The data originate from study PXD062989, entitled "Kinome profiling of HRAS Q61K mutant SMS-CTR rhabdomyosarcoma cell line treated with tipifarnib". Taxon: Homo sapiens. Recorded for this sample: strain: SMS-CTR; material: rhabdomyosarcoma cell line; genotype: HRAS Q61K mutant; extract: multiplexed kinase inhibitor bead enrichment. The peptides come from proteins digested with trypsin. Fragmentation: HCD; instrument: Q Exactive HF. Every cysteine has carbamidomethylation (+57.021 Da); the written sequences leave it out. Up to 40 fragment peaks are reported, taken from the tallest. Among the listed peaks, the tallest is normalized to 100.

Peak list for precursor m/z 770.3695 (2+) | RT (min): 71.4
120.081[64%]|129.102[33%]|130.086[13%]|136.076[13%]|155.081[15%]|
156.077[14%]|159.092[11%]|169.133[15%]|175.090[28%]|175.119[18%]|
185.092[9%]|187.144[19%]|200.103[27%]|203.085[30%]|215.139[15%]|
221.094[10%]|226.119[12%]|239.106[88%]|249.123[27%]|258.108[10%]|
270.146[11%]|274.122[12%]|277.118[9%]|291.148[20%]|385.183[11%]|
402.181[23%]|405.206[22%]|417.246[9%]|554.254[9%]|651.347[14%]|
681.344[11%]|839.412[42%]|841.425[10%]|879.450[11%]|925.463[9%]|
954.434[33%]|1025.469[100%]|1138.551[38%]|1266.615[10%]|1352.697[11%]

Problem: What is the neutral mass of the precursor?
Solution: Subtract 1.00728 from the m/z and multiply the result by 2: 1538.724 Da.

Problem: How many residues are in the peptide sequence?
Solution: Number of residues: 14.

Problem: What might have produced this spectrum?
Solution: MAAQIADGMAYIER (prob. 99%)

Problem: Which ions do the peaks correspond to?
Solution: 175.119 y(1)+, 417.246 y(3)+, 651.347 y(5)+, 839.412 y(7)+, 954.434 y(8)+, 1025.469 y(9)+, 1138.551 y(10)+, 1266.615 y(11)+, 203.085 b(2)+, 274.122 b(3)+, 402.181 b(4)+, 175.090 a(2)+, 200.103 int. AQ, 136.076 imm. Y

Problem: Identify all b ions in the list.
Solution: b2, b3 and b4.